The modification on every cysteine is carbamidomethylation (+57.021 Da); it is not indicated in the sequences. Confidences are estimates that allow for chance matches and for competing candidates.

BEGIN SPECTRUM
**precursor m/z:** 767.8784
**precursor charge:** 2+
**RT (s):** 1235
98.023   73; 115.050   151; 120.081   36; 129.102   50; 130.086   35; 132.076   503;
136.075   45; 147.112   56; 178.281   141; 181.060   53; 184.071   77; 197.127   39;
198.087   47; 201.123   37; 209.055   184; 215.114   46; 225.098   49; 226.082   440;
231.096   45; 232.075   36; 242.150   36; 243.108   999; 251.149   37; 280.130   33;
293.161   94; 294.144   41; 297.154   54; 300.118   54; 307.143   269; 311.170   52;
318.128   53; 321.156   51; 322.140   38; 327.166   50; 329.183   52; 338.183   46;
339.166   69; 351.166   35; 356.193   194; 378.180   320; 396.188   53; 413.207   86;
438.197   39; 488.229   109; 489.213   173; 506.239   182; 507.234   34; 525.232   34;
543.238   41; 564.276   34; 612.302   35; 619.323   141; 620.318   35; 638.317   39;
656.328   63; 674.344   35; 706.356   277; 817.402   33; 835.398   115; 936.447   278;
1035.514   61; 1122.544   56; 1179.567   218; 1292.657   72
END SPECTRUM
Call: NQIGSVTESIQACK
Posterior probability: 50%
Other possibilities: NQIGSVTESLQACK (confidence 50%)
Mass alone cannot separate the I and L versions.
Precursor neutral mass: 1533.742 Da
Ions assigned for the first candidate: 243.108 b2, 226.082 b2-17, 378.180 y3, 936.447 y8, 706.356 y6, 307.143 y2, 1179.567 y11, 356.193 b3, 506.239 y4, 489.213 y4-17, 619.323 y5, 835.398 y7, 488.229 y4-18, 1292.657 y12, 339.166 b3-17, 1035.514 y9, 1122.544 y10, 147.112 y1, 300.118 int TES-18, 396.188 b4-17, 318.128 int TES, 311.170 int SIQ-18, 329.183 int SIQ, 129.102 y1-18, 225.098 b2-18, 338.183 b3-18, 215.114 a2, 231.096 int TE, 638.317 y12-17(2+), 201.123 int VT, 242.150 int QI, 232.075 int AC, 130.086 y1-17

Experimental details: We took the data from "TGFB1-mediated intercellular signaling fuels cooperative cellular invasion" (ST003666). Source species: Homo sapiens. The peptides come from proteins digested with trypsin. Setup: Thermo Orbitrap Fusion Lumos Tribrid, HCD.